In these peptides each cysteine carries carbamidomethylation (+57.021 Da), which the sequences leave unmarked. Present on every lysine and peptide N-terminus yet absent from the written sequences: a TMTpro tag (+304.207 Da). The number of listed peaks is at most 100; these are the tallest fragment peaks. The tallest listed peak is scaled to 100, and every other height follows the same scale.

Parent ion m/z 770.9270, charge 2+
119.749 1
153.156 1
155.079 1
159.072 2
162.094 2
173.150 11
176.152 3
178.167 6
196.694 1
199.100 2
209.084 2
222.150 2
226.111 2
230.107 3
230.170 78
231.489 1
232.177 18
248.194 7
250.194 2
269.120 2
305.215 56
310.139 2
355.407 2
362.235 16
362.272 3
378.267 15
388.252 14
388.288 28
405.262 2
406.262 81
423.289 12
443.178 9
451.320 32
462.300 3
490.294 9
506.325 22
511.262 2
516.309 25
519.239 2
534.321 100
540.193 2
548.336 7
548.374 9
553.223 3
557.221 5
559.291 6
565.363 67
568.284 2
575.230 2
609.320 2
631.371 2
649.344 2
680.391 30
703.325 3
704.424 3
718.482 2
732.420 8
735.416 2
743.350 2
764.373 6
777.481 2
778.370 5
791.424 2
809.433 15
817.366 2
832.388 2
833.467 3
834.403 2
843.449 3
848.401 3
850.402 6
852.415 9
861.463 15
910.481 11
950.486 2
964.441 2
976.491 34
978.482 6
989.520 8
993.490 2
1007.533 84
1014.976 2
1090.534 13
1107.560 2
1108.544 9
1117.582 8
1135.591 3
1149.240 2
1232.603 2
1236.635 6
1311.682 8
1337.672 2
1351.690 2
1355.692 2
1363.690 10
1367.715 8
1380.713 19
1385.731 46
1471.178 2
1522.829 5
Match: TQPTEDNK
Confidence in the match: secure
Modifications: only the fixed ones
Elemental formula: C53[13C]14H111N13[15N]4O23
Calculated monoisotopic mass: 1539.8390 Da
Precursor error: +0.3 ppm
Share of listed intensity explained: 60%
Protein's organism: Homo sapiens
Neutral mass: 1539.839 Da
Order not shown by the fragments: none
Fragment matches:
b2+: 534.321
y6+: 1007.533
b1+: 406.262
y2+: 565.363
cleaved tag: 305.215
b6+: 976.491
y1+: 451.320
y3+: 680.391
b2-H2O+: 516.309
a2+: 506.325
a1+: 378.267
b5+: 861.463
y4+: 809.433
b7+: 1090.534
y5+: 910.481
PTED internal: 443.178
y7-H2O+: 1117.582
b4+: 732.420
y6-H2O+: 989.520
y2-NH3+: 548.336
y7-H2O++: 559.291
PTEDN internal: 557.221
a5+: 833.467
y7+: 1135.591
a4+: 704.424
b5-H2O+: 843.449
y4-H2O+: 791.424
b3+: 631.371

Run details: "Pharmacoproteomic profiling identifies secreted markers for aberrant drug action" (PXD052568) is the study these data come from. Species sampled: Homo sapiens. Sample details: strain: HepaRG. Proteolytic enzyme: trypsin.